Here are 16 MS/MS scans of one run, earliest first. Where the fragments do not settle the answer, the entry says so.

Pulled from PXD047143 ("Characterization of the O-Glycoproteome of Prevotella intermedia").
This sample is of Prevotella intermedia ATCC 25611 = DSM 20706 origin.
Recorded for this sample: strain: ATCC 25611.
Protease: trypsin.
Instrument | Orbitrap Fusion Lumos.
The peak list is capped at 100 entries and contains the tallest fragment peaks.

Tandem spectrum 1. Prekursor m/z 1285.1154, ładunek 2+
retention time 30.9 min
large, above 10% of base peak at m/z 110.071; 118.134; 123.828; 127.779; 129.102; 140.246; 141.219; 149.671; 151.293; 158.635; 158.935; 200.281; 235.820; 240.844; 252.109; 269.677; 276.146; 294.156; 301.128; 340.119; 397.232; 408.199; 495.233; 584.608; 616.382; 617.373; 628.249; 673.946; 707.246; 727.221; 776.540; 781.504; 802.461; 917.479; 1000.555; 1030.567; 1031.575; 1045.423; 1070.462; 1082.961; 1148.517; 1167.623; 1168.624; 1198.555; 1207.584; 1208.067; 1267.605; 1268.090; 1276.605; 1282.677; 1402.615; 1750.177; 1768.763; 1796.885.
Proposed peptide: GVHNSFNSSDEINHLDWNNLKK at M+1
Probability correct: 90%
Formula: C111H166N34O37
Theoretical neutral mass: 2567.2153 Da
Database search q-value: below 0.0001
Measured neutral mass: 2568.216 Da (M+1 peak)
Ion assignments:
ion	m/z
Imm-H	110.07
a2	129.10
b3-H2O	276.15
b3	294.16
b4	408.20
b5	495.23
y5	616.38
y6	802.46
y7	917.48
y8	1030.57
y8 iso1	1031.58
b10	1045.42
y9	1167.62
y9 iso1	1168.62

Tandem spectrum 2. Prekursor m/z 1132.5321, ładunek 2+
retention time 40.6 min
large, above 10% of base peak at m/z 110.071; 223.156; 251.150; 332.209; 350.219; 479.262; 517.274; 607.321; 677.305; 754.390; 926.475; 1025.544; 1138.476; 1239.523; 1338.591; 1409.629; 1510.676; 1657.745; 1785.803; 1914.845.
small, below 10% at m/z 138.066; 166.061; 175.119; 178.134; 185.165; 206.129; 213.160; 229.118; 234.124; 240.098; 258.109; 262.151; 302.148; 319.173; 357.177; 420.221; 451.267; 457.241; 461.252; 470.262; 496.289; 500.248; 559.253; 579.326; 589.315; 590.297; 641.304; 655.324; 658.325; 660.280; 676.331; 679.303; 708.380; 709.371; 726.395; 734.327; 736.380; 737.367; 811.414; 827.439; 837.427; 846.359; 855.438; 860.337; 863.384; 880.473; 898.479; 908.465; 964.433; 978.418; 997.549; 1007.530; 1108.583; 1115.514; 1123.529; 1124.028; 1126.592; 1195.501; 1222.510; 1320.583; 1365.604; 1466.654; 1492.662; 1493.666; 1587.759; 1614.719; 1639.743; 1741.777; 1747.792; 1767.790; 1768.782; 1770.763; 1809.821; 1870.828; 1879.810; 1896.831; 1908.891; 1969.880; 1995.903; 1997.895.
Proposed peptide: HLVEQFTAVTC[Propionamide]TWC[Carbamidomethyl]PTGSR
Probability correct: 75%
Measured neutral mass: 2263.050 Da
Ion assignments:
ion	m/z
Imm-H	110.07
y1	175.12
internal LV-CO	185.17
internal LV	213.16
a2	223.16
internal VE	229.12
internal EQ-H2O	240.10
b2	251.15
internal EQ	258.11
y2	262.15
y3-NH3	302.15
y3	319.17
b3-H2O	332.21
b3	350.22
internal VEQ	357.18
y4	420.22
a4	451.27
b4-H2O	461.25
internal LVEQ	470.26
b4	479.26
y5-NH3	500.25
y5	517.27
a5	579.33
b5-H2O	589.32
b5-NH3	590.30
b5	607.32
y6-NH3	660.28
y6	677.31
a6	726.40
b6-H2O	736.38
b6-NH3	737.37
b6	754.39
a7	827.44
b7-H2O	837.43
y7-NH3	846.36
b7	855.44
y7	863.38
a8	898.48
b8-H2O	908.47
b8	926.48
y8	964.43
a9	997.55
b9-H2O	1007.53
b9	1025.54
b10-H2O	1108.58
p-H2O 2+	1123.53
p-NH3 2+	1124.03
b10	1126.59
y9	1138.48
y10-NH3	1222.51
y10	1239.52
y11-H2O	1320.58
y11	1338.59
y12	1409.63
y13-H2O	1492.66
y13-NH3	1493.67
y13	1510.68
b13	1587.76
y14-H2O	1639.74
y14	1657.75
b14	1747.79
y15-H2O	1767.79
y15-NH3	1768.78
y15	1785.80
y16-H2O	1896.83
y16	1914.85
y17-H2O	1995.90

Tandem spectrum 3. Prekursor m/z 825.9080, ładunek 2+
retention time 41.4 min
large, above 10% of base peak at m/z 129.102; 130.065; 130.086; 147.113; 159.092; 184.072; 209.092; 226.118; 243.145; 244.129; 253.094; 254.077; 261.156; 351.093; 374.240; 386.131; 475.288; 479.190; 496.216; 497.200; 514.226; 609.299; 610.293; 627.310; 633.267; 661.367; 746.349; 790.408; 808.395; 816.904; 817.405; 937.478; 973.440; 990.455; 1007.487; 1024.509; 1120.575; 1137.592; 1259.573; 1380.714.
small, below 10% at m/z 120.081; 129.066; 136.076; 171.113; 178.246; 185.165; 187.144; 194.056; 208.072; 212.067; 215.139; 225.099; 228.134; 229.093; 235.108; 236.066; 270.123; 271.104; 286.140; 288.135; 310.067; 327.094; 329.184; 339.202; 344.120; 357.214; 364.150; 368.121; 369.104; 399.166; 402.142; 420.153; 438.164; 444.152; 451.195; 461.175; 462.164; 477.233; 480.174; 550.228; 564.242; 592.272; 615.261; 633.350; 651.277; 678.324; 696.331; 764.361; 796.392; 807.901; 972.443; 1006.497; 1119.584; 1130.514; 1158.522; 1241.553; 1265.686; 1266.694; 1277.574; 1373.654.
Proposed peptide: [Acetyl]-NNDKISFEWTINK
Probability correct: 75%
Measured neutral mass: 1649.801 Da
Ion assignments:
ion	m/z
Imm-F	120.08
a1	129.07
y1-H2O	129.10
y1-NH3	130.09
y1	147.11
Imm-W	159.09
internal TI-CO	187.14
internal TI	215.14
internal IN	228.13
internal SF	235.11
y2-H2O	243.15
y2-NH3	244.13
b2-H2O	253.09
b2-NH3	254.08
y2	261.16
internal WT-H2O	270.12
b2	271.10
internal WT	288.14
internal TIN	329.18
y3-NH3	357.21
internal SFE	364.15
b3-H2O	368.12
b3-NH3	369.10
y3	374.24
b3	386.13
y4	475.29
internal ISFE	477.23
b4-H2O	496.22
b4-NH3	497.20
b4	514.23
internal SFEW	550.23
internal FEWT	564.24
b5-H2O	609.30
b5	627.31
y10 2+	633.35
y5	661.37
b6-H2O	696.33
y6	790.41
p-H2O 2+	816.90
p-H2O 2+ iso1	817.41
y7	937.48
b8-H2O	972.44
b8	990.46
y8-H2O	1006.50
y8-NH3	1007.49
y8	1024.51
y9-H2O	1119.58
y9-NH3	1120.58
y9	1137.59
b9-H2O	1158.52
b10-H2O	1259.57
y10	1265.69
y10 iso1	1266.69
b10	1277.57
y11	1380.71

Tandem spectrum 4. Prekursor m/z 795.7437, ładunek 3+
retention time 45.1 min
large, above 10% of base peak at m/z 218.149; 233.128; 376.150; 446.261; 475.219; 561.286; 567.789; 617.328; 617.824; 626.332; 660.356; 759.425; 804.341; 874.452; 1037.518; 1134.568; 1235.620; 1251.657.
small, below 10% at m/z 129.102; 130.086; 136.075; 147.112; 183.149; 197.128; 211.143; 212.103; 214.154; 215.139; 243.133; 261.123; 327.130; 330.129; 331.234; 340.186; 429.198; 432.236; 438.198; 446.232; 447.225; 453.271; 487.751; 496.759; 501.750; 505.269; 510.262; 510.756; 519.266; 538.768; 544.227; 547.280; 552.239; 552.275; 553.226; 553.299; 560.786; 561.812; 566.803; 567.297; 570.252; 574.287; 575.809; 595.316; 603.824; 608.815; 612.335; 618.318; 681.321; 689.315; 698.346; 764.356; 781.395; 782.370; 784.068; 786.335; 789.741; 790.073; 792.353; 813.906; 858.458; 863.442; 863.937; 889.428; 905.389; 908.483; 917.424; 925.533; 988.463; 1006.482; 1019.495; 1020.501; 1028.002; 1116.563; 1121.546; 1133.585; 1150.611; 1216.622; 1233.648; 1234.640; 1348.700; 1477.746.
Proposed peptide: [Delta:H(2)C(2)]-QGDKDKPLELTPYDVVDDIAK
Probability correct: 80%
Measured neutral mass: 2384.209 Da
Ion assignments:
ion	m/z
y1-H2O	129.10
y1-NH3	130.09
Imm-Y	136.08
y1	147.11
internal PL-CO	183.15
internal LT-H2O	197.13
internal PL	211.14
b2	212.10
internal LT	215.14
y2	218.15
internal PY-CO	233.13
internal LE	243.13
internal PY	261.12
b3	327.13
internal VDD	330.13
y3	331.23
internal PLE	340.19
internal PYD	376.15
internal DVVD	429.20
b4-NH3	438.20
b8-NH3 2+	446.23
y4	446.26
internal PLEL	453.27
internal PYDV	475.22
b9-H2O 2+	510.26
b9-NH3 2+	510.76
b9 2+	519.27
b5-H2O	552.24
b5-NH3	553.23
y5	561.29
b10-H2O 2+	566.80
b10-NH3 2+	567.30
y10 2+	567.79
b5	570.25
internal PYDVV	574.29
b10 2+	575.81
b11-H2O 2+	617.33
b11-NH3 2+	617.82
y11 2+	618.32
b11 2+	626.33
y6	660.36
b6-NH3	681.32
internal PYDVVD	689.32
b6	698.35
y7	759.43
p-H2O 3+	789.74
p-NH3 3+	790.07
b14 2+	813.91
b15 2+	863.44
b15 2+ iso1	863.94
y8	874.45
b8	908.48
y9-H2O	1019.50
b9-NH3	1020.50
b18 2+	1028.00
b9	1037.52
y10-H2O	1116.56
b10-NH3	1133.59
y10	1134.57
b10	1150.61
b11-H2O	1233.65
b11-NH3	1234.64
y11	1235.62
b11	1251.66
b12	1348.70
y13	1477.75

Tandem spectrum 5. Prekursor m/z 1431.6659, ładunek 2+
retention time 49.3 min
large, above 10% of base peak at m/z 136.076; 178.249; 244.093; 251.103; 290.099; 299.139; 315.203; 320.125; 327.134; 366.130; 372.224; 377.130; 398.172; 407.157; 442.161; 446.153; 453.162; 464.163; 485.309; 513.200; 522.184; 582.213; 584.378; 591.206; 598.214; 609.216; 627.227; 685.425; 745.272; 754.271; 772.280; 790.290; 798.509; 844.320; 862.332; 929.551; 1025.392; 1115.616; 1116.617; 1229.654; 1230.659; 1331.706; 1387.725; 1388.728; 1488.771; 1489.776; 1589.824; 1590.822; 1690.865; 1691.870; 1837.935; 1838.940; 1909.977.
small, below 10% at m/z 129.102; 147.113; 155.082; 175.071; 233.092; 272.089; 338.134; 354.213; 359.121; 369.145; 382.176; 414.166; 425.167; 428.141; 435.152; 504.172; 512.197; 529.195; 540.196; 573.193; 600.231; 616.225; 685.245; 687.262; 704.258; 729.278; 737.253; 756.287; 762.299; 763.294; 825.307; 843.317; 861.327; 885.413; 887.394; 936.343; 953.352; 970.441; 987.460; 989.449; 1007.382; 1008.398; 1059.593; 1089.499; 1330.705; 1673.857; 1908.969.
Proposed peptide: YSSSSDYYAFTTTGTNGEMLTVLGPAK at M+1
Probability correct: 99%
Formula: C126H189N29O45S
Theoretical neutral mass: 2860.3113 Da
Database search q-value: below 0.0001
Measured neutral mass: 2861.317 Da (M+1 peak)
Ion assignments:
ion	m/z
y1-H2O	129.10
Imm-Y	136.08
y1	147.11
internal GP	155.08
internal SS	175.07
b2-H2O	233.09
b2	251.10
internal SSD-H2O	272.09
internal SSD	290.10
internal YY-CO	299.14
y3	315.20
b3-H2O	320.13
internal YY	327.13
b3	338.13
y4-H2O	354.21
internal SDY	366.13
y4	372.22
internal SSSD	377.13
internal YAF	382.18
internal YYA	398.17
b4-H2O	407.16
b4	425.17
internal DYY	442.16
internal SSDY	453.16
y5	485.31
b5	512.20
internal DYYA	513.20
internal SDYY	529.20
y6	584.38
b6-H2O	609.22
b6	627.23
y7	685.43
a7	762.30
b7-H2O	772.28
b7	790.29
y8	798.51
y9	929.55
b8	953.35
y11	1115.62
y11 iso1	1116.62
y12	1229.65
y12 iso1	1230.66
y13	1330.71
y13 iso1	1331.71
y14	1387.73
y14 iso1	1388.73
y15	1488.77
y15 iso1	1489.78
y16	1589.82
y16 iso1	1590.82
y17-NH3	1673.86
y17	1690.87
y17 iso1	1691.87
y18	1837.94
y18 iso1	1838.94
y19	1908.97
y19 iso1	1909.98

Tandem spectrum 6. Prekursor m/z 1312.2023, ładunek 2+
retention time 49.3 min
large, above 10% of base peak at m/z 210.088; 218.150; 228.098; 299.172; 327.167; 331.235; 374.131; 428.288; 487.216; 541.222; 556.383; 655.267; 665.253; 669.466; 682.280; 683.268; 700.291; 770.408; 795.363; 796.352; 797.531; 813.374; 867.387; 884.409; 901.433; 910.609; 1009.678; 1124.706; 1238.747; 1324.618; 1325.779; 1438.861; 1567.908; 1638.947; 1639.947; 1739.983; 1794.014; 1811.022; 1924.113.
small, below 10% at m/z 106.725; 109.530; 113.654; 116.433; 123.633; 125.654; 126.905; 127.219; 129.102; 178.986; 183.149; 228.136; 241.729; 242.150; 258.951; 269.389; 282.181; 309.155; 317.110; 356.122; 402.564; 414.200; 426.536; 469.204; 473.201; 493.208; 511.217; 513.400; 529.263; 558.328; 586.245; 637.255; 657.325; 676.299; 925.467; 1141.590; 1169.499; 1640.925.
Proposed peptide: no reliable match
Measured neutral mass: 2622.390 Da

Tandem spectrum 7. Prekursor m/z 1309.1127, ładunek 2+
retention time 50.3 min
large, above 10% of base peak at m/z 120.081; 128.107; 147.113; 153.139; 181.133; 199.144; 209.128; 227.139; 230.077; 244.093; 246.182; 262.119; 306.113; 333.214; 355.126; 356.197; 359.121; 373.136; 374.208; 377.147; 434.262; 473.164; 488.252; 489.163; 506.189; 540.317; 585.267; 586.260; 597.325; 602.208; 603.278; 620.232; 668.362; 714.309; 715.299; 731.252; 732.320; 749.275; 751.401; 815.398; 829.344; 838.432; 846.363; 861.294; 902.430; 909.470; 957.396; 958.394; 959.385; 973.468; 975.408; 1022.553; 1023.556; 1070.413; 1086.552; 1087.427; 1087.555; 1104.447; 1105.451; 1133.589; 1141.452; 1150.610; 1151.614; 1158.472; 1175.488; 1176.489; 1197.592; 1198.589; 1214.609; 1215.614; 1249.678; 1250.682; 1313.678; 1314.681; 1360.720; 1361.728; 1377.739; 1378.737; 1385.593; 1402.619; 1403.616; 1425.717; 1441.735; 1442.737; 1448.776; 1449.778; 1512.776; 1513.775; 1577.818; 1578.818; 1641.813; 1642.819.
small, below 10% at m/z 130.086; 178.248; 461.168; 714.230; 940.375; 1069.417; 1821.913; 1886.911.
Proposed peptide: unassigned
Measured neutral mass: 2616.211 Da

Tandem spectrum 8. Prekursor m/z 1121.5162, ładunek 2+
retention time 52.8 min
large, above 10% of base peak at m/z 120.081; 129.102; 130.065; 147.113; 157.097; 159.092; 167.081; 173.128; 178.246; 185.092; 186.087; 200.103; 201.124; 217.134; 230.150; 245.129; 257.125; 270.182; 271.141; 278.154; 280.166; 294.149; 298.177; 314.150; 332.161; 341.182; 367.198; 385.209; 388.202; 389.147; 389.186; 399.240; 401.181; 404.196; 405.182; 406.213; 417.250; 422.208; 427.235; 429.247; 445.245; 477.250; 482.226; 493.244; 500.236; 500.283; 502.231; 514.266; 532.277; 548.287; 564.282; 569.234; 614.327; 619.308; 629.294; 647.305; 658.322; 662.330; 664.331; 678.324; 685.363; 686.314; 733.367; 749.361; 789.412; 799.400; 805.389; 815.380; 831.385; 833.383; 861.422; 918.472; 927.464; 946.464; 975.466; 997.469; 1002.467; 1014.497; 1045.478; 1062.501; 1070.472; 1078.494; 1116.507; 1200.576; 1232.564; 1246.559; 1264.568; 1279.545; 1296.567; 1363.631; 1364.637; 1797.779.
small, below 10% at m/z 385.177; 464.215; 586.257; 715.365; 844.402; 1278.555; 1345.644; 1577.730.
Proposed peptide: not identified
Measured neutral mass: 2241.018 Da

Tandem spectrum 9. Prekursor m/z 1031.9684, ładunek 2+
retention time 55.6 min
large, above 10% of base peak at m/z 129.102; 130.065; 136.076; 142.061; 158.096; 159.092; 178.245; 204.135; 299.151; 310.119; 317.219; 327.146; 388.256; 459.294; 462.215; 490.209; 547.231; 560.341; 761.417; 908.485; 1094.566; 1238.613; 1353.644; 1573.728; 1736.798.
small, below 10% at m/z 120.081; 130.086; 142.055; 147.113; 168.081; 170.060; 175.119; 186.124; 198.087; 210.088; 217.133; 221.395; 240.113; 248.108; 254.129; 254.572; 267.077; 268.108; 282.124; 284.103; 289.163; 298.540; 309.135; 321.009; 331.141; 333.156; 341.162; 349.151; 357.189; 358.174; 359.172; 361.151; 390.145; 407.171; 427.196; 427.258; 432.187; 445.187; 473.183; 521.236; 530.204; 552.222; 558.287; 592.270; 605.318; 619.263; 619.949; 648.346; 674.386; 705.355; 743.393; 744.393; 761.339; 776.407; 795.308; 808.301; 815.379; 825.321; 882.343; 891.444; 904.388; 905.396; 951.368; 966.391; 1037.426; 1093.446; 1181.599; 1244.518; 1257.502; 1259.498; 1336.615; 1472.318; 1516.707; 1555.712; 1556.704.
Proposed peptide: [Delta:H(2)C(2)]-NWYGYDGSWFSNTAAIGK
Probability correct: 45%
Measured neutral mass: 2061.922 Da
Ion assignments:
ion	m/z
Imm-F	120.08
y1-H2O	129.10
y1-NH3	130.09
Imm-Y	136.08
y1	147.11
Imm-W	159.09
y2-H2O	186.12
y2	204.14
a2	299.15
b2-H2O	309.14
b2-NH3	310.12
y3	317.22
b2	327.15
internal GSW	331.14
internal FSN	349.15
internal NTAA	358.17
y4	388.26
internal WYG	407.17
y5	459.29
a3	462.22
b3-NH3	473.18
b3	490.21
b4-NH3	530.20
b4	547.23
y6	560.34
y7	674.39
y8-NH3	744.39
y8	761.42
b6-NH3	808.30
b6	825.32
b7	882.34
y9	908.49
b8-H2O	951.37
y10	1094.57
y11	1181.60
y12	1238.61
y13-NH3	1336.62
y13	1353.64
y14	1516.71
y15-H2O	1555.71
y15-NH3	1556.70
y15	1573.73
y16	1736.80

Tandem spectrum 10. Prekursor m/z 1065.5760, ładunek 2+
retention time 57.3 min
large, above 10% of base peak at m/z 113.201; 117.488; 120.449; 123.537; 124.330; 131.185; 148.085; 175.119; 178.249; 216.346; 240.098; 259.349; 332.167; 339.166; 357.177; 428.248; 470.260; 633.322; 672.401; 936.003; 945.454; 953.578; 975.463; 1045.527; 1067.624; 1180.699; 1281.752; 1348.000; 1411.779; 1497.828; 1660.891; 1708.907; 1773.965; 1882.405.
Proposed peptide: [Acetyl]-NTVLYSETINPQIVEVLR
Probability correct: 40%
Measured neutral mass: 2129.137 Da
Ion assignments:
ion	m/z
y1	175.12
b2-H2O	240.10
b3-H2O	339.17
b3	357.18
b4	470.26
b5	633.32
y8	953.58
b9-H2O	1045.53
y9	1067.62
y10	1180.70
y11	1281.75
y13	1497.83
y14	1660.89
y15	1773.97

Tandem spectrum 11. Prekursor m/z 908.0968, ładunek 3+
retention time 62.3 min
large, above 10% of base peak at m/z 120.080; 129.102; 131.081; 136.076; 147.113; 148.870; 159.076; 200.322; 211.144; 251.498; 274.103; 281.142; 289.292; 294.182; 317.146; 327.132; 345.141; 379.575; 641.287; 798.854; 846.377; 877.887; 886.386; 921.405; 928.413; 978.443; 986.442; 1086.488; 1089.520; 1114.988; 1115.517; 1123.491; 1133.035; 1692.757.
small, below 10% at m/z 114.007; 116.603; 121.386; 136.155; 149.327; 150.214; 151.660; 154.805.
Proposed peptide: SADAISPLIYPDLMNDNGFATALFK with a calcium ion in place of two protons (+37.947 Da) (unlocalised)
Probability correct: 40%
Measured neutral mass: 2721.269 Da
Ion assignments:
ion	m/z
Imm-F	120.08
y1-H2O	129.10
a2	131.08
Imm-Y	136.08
y1	147.11
b2	159.08
internal PL	211.14
b3	274.10
y2	294.18
a4	317.15
b4-H2O	327.13
b4	345.14
y15 2+	846.38
y19 2+	1089.52
y20 2+	1133.04

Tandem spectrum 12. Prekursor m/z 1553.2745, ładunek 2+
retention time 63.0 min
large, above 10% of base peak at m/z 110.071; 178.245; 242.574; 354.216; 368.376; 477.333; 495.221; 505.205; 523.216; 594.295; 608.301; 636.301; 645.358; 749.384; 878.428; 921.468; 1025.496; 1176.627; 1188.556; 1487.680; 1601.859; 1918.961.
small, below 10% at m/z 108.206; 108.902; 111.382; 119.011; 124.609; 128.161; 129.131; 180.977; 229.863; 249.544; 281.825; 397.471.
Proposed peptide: [Acetyl]-DLDHIIEFYGTSAPTNIAAIFENGEVVK
Probability correct: 40%
Measured neutral mass: 3104.534 Da
Ion assignments:
ion	m/z
Imm-H	110.07
a4	495.22
b4-H2O	505.21
b4	523.22
a5	608.30
b5	636.30
y6	645.36
b6	749.38
b7	878.43
y8	921.47
b8	1025.50
y11	1176.63
b9	1188.56
y15	1601.86

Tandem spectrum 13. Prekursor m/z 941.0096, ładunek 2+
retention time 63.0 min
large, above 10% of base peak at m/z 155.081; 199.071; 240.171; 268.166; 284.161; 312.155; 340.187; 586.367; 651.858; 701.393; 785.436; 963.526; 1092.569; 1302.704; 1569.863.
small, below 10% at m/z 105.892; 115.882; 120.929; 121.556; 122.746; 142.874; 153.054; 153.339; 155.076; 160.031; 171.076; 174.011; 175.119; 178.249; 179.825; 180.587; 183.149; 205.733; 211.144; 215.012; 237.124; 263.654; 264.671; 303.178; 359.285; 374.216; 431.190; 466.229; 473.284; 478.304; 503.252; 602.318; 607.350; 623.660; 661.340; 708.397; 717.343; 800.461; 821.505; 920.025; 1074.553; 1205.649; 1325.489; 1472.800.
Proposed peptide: [Delta:H(2)C(2)]-DGIPGLPLEYVDIVAQR
Probability correct: 90%
Theoretical neutral mass: 1880.0044 Da
Precursor error: +0.2 ppm
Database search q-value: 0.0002
Source protein: Hydrolase (CTM58_06675, A0A2M8TV22)
Protein positions: 104-120
Measured neutral mass: 1880.005 Da
Ion assignments:
ion	m/z
internal PG	155.08
a2	171.08
y1	175.12
internal IP-CO	183.15
b2	199.07
internal IP	211.14
internal GIP	268.17
a3	284.16
y2	303.18
b3	312.16
internal PLE	340.19
y3	374.22
b5	466.23
y4	473.28
internal PGLPL	478.30
internal PLEY	503.25
y5	586.37
internal PLEYV	602.32
y11 2+	651.86
y6	701.39
y12 2+	708.40
internal PLEYVD	717.34
y14 2+	785.44
y7	800.46
y8	963.53
y9-H2O	1074.55
y9	1092.57
y10	1205.65
y11	1302.70
y13	1472.80
y14	1569.86

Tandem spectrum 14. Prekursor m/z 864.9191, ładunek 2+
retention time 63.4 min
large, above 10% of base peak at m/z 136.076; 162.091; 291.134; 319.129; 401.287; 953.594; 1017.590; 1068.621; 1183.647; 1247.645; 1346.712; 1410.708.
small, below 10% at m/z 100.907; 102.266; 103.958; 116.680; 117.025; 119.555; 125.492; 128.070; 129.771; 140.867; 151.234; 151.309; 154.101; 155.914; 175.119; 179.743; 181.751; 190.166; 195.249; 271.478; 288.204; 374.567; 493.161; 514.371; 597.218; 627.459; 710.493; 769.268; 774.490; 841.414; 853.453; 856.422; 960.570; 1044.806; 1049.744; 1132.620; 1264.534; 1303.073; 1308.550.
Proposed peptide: [Delta:H(2)C(2)]-YEYDDGWM[Oxidation]LIILR
Probability correct: 85%
Theoretical neutral mass: 1727.8229 Da
Precursor error: +0.4 ppm
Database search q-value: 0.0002
Measured neutral mass: 1727.824 Da
Ion assignments:
ion	m/z
Imm-Y	136.08
a1	162.09
y1	175.12
y2	288.20
a2	291.13
b2	319.13
y3	401.29
y4	514.37
b4	597.22
y5	627.46
y6-CH4SO	710.49
b6	769.27
y6	774.49
y8-CH4SO	953.59
y7	960.57
y8	1017.59
y9-CH4SO	1068.62
y9	1132.62
y10-CH4SO	1183.65
y10	1247.65
y11-CH4SO	1346.71
y11	1410.71

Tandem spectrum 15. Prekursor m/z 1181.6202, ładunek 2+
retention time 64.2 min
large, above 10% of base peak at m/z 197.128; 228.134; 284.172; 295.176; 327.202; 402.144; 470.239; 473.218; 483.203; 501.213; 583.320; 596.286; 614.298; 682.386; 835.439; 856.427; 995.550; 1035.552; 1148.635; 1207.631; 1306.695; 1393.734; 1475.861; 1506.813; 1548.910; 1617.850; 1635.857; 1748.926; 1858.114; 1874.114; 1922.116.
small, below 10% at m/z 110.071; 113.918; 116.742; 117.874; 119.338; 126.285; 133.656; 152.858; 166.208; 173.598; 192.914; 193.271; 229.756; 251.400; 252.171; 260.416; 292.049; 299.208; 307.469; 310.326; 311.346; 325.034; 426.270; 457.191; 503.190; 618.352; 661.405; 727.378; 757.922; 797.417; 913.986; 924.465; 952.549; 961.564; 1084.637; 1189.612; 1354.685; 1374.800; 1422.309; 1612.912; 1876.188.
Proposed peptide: [Acetyl]-GGMNVILEISVPDVVDVLADHK
Probability correct: 85%
Formula: C104H172N26O34S
Theoretical neutral mass: 2361.2250 Da
Precursor error: +0.4 ppm
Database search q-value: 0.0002
Measured neutral mass: 2361.226 Da
Ion assignments:
ion	m/z
Imm-H	110.07
internal VP	197.13
y2	284.17
internal NVI	327.20
b4	402.14
y4	470.24
a5	473.22
b5-H2O	483.20
b5	501.21
y5	583.32
b6-H2O	596.29
b6	614.30
y6	682.39
b7	727.38
y7	797.42
b8	856.43
y9	995.55
y11-H2O	1189.61
y11	1207.63
y12	1306.70
y13	1393.73
y14	1506.81
y15-H2O	1617.85
y15	1635.86
y16	1748.93

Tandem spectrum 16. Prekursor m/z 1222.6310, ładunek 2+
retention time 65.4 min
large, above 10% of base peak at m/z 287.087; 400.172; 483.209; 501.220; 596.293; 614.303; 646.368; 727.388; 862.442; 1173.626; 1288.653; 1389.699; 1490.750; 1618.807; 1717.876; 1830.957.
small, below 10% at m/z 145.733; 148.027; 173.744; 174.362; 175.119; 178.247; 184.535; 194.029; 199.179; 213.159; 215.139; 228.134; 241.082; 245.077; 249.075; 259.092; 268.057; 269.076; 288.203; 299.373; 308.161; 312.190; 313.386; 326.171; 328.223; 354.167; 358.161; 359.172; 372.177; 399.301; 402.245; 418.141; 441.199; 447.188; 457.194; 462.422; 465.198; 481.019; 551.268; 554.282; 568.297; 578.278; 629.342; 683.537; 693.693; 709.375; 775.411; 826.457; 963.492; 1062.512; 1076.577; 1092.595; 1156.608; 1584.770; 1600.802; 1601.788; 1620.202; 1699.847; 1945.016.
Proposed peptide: [Acetyl]-DELTILVQTTDPLTSEPFNLR
Probability correct: 85%
Formula: C108H174N26O38
Theoretical neutral mass: 2443.2482 Da
Precursor error: -0.3 ppm
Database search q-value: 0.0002
Measured neutral mass: 2443.247 Da
Ion assignments:
ion	m/z
y1	175.12
internal LV	213.16
internal LT	215.14
internal VQ	228.13
a2	259.09
b2-H2O	269.08
b2	287.09
y2	288.20
internal PLT	312.19
internal DPL	326.17
internal LTI	328.22
internal PFN	359.17
a3	372.18
b3	400.17
y3	402.25
b4-H2O	483.21
b4	501.22
b5-H2O	596.29
b5	614.30
y5-NH3	629.34
y5	646.37
b6-H2O	709.38
b6	727.39
y6	775.41
b7	826.46
y7	862.44
y8	963.49
y9	1076.58
b10	1156.61
y10	1173.63
y11	1288.65
y12	1389.70
y13	1490.75
y14-H2O	1600.80
y14-NH3	1601.79
y14	1618.81
y15	1717.88
y16	1830.96